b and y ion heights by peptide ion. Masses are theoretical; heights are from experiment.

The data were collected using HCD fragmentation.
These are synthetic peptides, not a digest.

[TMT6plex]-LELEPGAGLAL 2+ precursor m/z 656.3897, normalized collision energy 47
* 132.102;17 = y(1)
* 203.139;12 = y(2)
* 343.254;27 = b(1)
* 472.297;88 = b(2)
* 585.381;56 = b(3)
* 714.424;100 = b(4)
* 811.476;4 = b(5)
* 868.498;20 = b(6)
* 939.535;9 = b(7)
* 996.556;10 = b(8)

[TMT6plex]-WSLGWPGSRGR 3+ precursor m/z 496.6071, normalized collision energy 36
* 175.119;13 = y(1)
* 232.140;7 = y(2)
* 238.140;2 = y(4)^2
* 266.651;2 = y(5)^2
* 315.178;60 = y(6)^2
* 408.217;6 = y(7)^2
* 416.250;16 = b(1)
* 436.728;6 = y(8)^2
* 493.270;5 = y(9)^2
* 503.282;30 = b(2)
* 532.295;10 = y(5)
* 536.786;18 = y(10)^2
* 616.366;22 = b(3)
* 628.841;2 = b(9)^2
* 629.348;42 = y(6)
* 657.351;7 = b(10)^2
* 673.387;100 = b(4)
* 815.427;3 = y(7)
* 859.466;14 = b(5)
* 872.449;6 = y(8)
* 985.533;1 = y(9)
* 1013.541;1 = b(7)
* 1072.565;4 = y(10)

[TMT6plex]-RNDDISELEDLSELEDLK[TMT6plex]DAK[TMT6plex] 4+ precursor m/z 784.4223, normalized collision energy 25
* 250.661;1 = b(2)^2
* 308.174;30 = b(3)^2
* 365.688;46 = b(4)^2
* 376.276;8 = y(1)
* 422.230;7 = b(5)^2
* 447.313;20 = y(2)
* 460.302;12 = y(4)^2
* 465.746;6 = b(6)^2
* 516.845;47 = y(5)^2
* 530.267;27 = b(7)^2
* 562.340;13 = y(3)
* 574.358;23 = y(6)^2
* 586.809;37 = b(8)^2
* 615.341;2 = b(3)
* 638.879;37 = y(7)^2
* 651.330;48 = b(9)^2
* 695.421;48 = y(8)^2
* 708.844;86 = b(10)^2
* 730.368;3 = b(4)
* 759.943;38 = y(9)^2
* 765.386;65 = b(11)^2
* 803.459;100 = y(10)^2
* 808.902;25 = b(12)^2
* 858.450;13 = b(18)^3
* 860.001;46 = y(11)^2
* 873.423;30 = b(13)^2
* 896.792;20 = b(19)^3
* 917.514;49 = y(12)^2
* 920.471;6 = b(20)^3
* 929.965;23 = b(14)^2
* 930.484;18 = b(6)
* 982.035;30 = y(13)^2
* 994.487;19 = b(15)^2
* 1038.578;15 = y(14)^2
* 1052.000;25 = b(16)^2
* 1059.527;4 = b(7)
* 1103.099;4 = y(15)^2
* 1108.542;3 = b(17)^2
* 1146.615;6 = y(16)^2
* 1172.611;2 = b(8)
* 1203.157;16 = y(17)^2
* 1260.670;13 = y(18)^2
* 1416.680;2 = b(10)

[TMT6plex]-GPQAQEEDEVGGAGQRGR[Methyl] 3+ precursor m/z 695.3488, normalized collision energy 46
* 189.135;22 = y(1)
* 246.156;23 = y(2)
* 287.192;46 = b(1)
* 294.172;2 = y(5)^2
* 329.691;3 = y(6)^2
* 358.202;4 = y(7)^2
* 384.244;8 = b(2)
* 386.712;10 = y(8)^2
* 402.257;5 = y(3)
* 436.246;20 = y(9)^2
* 500.768;22 = y(10)^2
* 512.303;100 = b(3)
* 558.281;4 = y(11)^2
* 583.340;56 = b(4)
* 587.337;2 = y(5)
* 622.803;3 = y(12)^2
* 658.374;2 = y(6)
* 687.324;2 = y(13)^2
* 711.399;31 = b(5)
* 715.396;3 = y(7)
* 751.353;1 = y(14)^2
* 772.417;10 = y(8)
* 786.872;2 = y(15)^2
* 840.441;15 = b(6)
* 871.486;2 = y(9)
* 899.427;2 = y(17)^2
* 969.484;6 = b(7)
* 1000.528;3 = y(10)
* 1084.511;17 = b(8)
* 1115.555;1 = y(11)
* 1213.553;4 = b(9)

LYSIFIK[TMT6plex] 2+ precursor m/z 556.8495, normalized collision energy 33
* 277.155;28 = b(2)
* 364.187;28 = b(3)
* 376.276;68 = y(1)
* 489.360;70 = y(2)
* 636.428;100 = y(3)
* 749.512;15 = y(4)
* 836.544;40 = y(5)

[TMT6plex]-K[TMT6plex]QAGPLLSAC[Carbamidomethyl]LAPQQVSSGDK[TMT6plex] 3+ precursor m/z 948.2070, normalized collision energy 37
* 294.218;1 = b(1)^2
* 358.247;4 = b(2)^2
* 376.276;86 = y(1)
* 393.766;6 = b(3)^2
* 422.276;22 = b(4)^2
* 470.803;17 = b(5)^2
* 491.303;10 = y(2)
* 527.345;91 = b(6)^2
* 548.324;34 = y(3)
* 583.887;88 = b(7)^2
* 587.428;17 = b(1)
* 587.817;16 = y(9)^2
* 623.335;2 = y(10)^2
* 627.403;86 = b(8)^2
* 635.356;35 = y(4)
* 662.921;61 = b(9)^2
* 715.487;15 = b(2)
* 722.388;94 = y(5)
* 742.937;100 = b(10)^2
* 786.524;15 = b(3)
* 799.479;25 = b(11)^2
* 821.457;39 = y(6)
* 834.997;21 = b(12)^2
* 843.545;15 = b(4)
* 947.553;2 = b(14)^2
* 949.515;22 = y(7)
* 1053.682;11 = b(6)
* 1077.574;6 = y(8)
* 1166.766;11 = b(7)
* 1174.627;55 = y(9)
* 1245.664;9 = y(10)
* 1253.798;6 = b(8)
* 1324.835;7 = b(9)
* 1358.748;2 = y(11)
* 1484.866;6 = b(10)
* 1597.950;3 = b(11)
* 1668.987;4 = b(12)

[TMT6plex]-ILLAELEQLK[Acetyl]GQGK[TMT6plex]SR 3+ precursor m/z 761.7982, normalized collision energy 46
* 175.119;17 = y(1)
* 262.151;7 = y(2)
* 338.719;2 = y(4)^2
* 343.254;100 = b(1)
* 402.748;2 = y(5)^2
* 431.259;4 = y(6)^2
* 456.338;82 = b(2)
* 516.312;4 = y(7)^2
* 569.422;59 = b(3)
* 572.854;3 = y(8)^2
* 619.409;1 = y(3)
* 636.883;2 = y(9)^2
* 640.460;47 = b(4)
* 676.430;7 = y(4)
* 701.404;1 = y(10)^2
* 769.502;62 = b(5)
* 804.489;3 = y(5)
* 822.468;1 = y(12)^2
* 857.986;2 = y(13)^2
* 861.510;17 = y(6)
* 882.586;13 = b(6)
* 1011.629;10 = b(7)
* 1031.616;12 = y(7)
* 1139.687;3 = b(8)
* 1144.700;6 = y(8)
* 1272.759;5 = y(9)
* 1401.801;3 = y(10)
* 1714.965;1 = y(13)

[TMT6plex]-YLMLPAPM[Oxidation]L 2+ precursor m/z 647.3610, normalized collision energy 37
* 279.137;28 = y(2)
* 376.190;100 = y(3)
* 393.234;22 = b(1)
* 447.227;4 = y(4)
* 506.318;40 = b(2)
* 544.280;4 = y(5)
* 637.358;95 = b(3)
* 750.442;100 = b(4)
* 847.495;16 = b(5)
* 918.532;42 = b(6)

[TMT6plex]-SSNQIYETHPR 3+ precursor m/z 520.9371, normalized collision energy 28
* 175.119;5 = y(1)
* 205.119;3 = y(3)^2
* 255.643;6 = y(4)^2
* 272.172;22 = y(2)
* 317.202;3 = b(1)
* 320.164;3 = y(5)^2
* 401.696;27 = y(6)^2
* 404.234;7 = b(2)
* 409.231;13 = y(3)
* 458.238;5 = y(7)^2
* 510.278;34 = y(4)
* 518.277;25 = b(3)
* 522.267;5 = y(8)^2
* 639.321;41 = y(5)
* 645.320;5 = b(9)^2
* 646.336;100 = b(4)
* 759.420;34 = b(5)
* 802.384;91 = y(6)
* 915.468;10 = y(7)
* 922.483;2 = b(6)
* 1051.526;2 = b(7)
* 1152.573;1 = b(8)

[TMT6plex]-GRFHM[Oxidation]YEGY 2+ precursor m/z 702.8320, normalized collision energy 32
* 182.081;28 = y(1)
* 239.103;22 = y(2)
* 364.214;84 = b(4)^2
* 368.145;12 = y(3)
* 437.731;44 = b(5)^2
* 443.293;38 = b(2)
* 519.263;31 = b(6)^2
* 531.209;16 = y(4)
* 583.784;100 = b(7)^2
* 612.295;41 = b(8)^2
* 727.420;47 = b(4)

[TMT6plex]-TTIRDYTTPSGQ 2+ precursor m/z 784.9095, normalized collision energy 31
* 147.076;16 = y(1)
* 204.098;19 = y(2)
* 291.130;13 = y(3)
* 331.218;10 = b(1)
* 388.183;100 = y(4)
* 432.266;5 = b(2)
* 489.230;14 = y(5)
* 490.274;5 = b(6)^2
* 540.798;10 = b(7)^2
* 545.350;6 = b(3)
* 591.322;28 = b(8)^2
* 639.848;7 = b(9)^2
* 683.364;32 = b(10)^2
* 701.451;4 = b(4)
* 711.875;37 = b(11)^2
* 816.478;26 = b(5)
* 979.541;4 = b(6)
* 1024.469;5 = y(9)
* 1080.589;6 = b(7)
* 1181.636;30 = b(8)
* 1238.601;12 = y(11)
* 1365.721;6 = b(10)
* 1422.743;8 = b(11)

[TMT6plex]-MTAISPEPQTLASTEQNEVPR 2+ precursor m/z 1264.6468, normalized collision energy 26
* 175.119;3 = y(1)
* 272.172;24 = y(2)
* 361.211;19 = b(1)
* 371.240;13 = y(3)
* 462.258;16 = b(2)
* 500.283;2 = y(4)
* 533.295;33 = b(3)
* 614.326;4 = y(5)
* 646.380;94 = b(4)
* 733.412;100 = b(5)
* 742.384;10 = y(6)
* 785.397;5 = y(14)^2
* 871.427;5 = y(7)
* 898.445;5 = y(16)^2
* 941.961;8 = y(17)^2
* 959.507;49 = b(7)
* 972.474;5 = y(8)
* 1059.506;10 = y(9)
* 1084.545;5 = y(20)^2
* 1130.544;11 = y(10)
* 1184.618;5 = b(9)
* 1243.628;10 = y(11)
* 1285.666;4 = b(10)
* 1344.675;4 = y(12)
* 1398.750;6 = b(11)
* 1569.787;23 = y(14)
* 1795.882;16 = y(16)
* 1882.914;8 = y(17)

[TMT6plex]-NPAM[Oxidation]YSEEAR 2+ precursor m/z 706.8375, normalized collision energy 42
* 175.119;50 = y(1)
* 246.156;70 = y(2)
* 344.213;100 = b(1)
* 375.199;17 = y(3)
* 441.266;10 = b(2)
* 504.241;7 = y(4)
* 512.303;27 = b(3)
* 591.273;10 = y(5)
* 659.338;9 = b(4)
* 754.337;16 = y(6)
* 822.402;2 = b(5)
* 901.372;1 = y(7)
* 972.409;1 = y(8)
* 1069.462;2 = y(9)

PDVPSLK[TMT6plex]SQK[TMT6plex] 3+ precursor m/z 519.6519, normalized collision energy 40
* 213.087;100 = b(2)
* 312.155;8 = b(3)
* 376.276;14 = y(1)
* 474.816;12 = y(4)^2
* 504.334;5 = y(2)
* 531.358;11 = y(5)^2
* 574.874;23 = y(6)^2
* 591.366;17 = y(3)
* 623.400;67 = y(7)^2
* 672.934;6 = y(8)^2
* 730.448;4 = y(9)^2
* 948.624;2 = y(4)
* 1148.740;1 = y(6)